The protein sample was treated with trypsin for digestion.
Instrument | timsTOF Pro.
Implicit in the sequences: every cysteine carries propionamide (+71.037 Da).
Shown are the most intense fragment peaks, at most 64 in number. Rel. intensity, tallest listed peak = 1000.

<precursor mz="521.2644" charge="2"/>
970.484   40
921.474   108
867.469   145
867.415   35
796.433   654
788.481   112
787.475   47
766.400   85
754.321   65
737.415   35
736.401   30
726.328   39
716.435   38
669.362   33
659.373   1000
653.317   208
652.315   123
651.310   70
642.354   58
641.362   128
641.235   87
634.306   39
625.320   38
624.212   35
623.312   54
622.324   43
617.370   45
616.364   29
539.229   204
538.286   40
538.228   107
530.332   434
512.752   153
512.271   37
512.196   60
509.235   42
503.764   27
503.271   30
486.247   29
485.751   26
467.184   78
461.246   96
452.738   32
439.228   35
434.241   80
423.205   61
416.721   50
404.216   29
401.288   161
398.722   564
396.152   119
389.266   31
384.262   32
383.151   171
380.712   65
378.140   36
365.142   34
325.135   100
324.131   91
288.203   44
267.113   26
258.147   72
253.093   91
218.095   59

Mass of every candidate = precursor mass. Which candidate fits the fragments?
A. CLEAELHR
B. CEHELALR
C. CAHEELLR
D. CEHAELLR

Option C, CAHEELLR. In terms of matched b and y ions, the counts are 3 for A, 5 for B, 13 for C and 9 for D.

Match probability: 0.99
Fragment assignments: a2 = 218.095; y2 = 288.203; b3-H2O = 365.142; HEE-H2O internal = 378.140; b3 = 383.151; y3-NH3 = 384.262; HEE internal = 396.152; y6^2 = 398.722; y3 = 401.288; y7^2 = 434.241; HEEL internal = 509.235; b4 = 512.196; precursor-NH3^2 = 512.752; y4 = 530.332; b5 = 641.235; y5-H2O = 641.362; y5-NH3 = 642.354; y5 = 659.373; a6 = 726.328; b6 = 754.321; y6 = 796.433; b7 = 867.415; y7 = 867.469